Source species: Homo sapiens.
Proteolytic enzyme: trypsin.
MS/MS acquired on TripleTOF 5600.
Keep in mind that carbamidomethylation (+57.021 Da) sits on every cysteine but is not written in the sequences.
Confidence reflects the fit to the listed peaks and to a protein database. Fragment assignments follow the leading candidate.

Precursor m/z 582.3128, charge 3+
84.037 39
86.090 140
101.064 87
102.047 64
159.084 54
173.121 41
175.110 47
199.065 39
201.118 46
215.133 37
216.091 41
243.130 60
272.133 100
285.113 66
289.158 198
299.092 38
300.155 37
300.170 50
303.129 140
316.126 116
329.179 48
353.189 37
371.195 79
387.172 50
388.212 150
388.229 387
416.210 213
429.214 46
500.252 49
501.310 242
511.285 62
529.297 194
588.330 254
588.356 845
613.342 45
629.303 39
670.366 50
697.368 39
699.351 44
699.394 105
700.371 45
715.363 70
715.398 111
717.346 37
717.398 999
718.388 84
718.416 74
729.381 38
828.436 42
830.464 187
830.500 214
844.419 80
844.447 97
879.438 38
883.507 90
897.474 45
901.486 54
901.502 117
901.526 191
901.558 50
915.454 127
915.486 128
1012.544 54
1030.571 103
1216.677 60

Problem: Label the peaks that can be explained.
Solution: {"272.133": "y2-NH3", "289.158": "y2", "300.170": "internal LW", "303.129": "b3", "316.126": "internal WE", "329.179": "internal SQL", "388.229": "y3", "416.210": "b4", "429.214": "internal LWE", "500.252": "internal LWEA", "501.310": "y4", "511.285": "b5-H2O", "529.297": "b5", "588.356": "y5", "697.368": "b6-H2O", "700.371": "y6-NH3", "717.398": "y6", "830.464": "y7", "844.419": "b7", "883.507": "y8-H2O", "901.502": "y8", "915.454": "b8", "1012.544": "y9-H2O", "1030.571": "y9"}

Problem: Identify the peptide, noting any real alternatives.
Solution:
* SSQLLWEALESLVNR: confident

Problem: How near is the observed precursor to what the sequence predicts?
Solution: The calculated m/z equals 582.3125; accordingly, the error equals +0.6 ppm.

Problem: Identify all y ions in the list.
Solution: y2, y3, y4, y5, y6, y7, y8 and y9.

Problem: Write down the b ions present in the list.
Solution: b3, b4, b5, b7 and b8.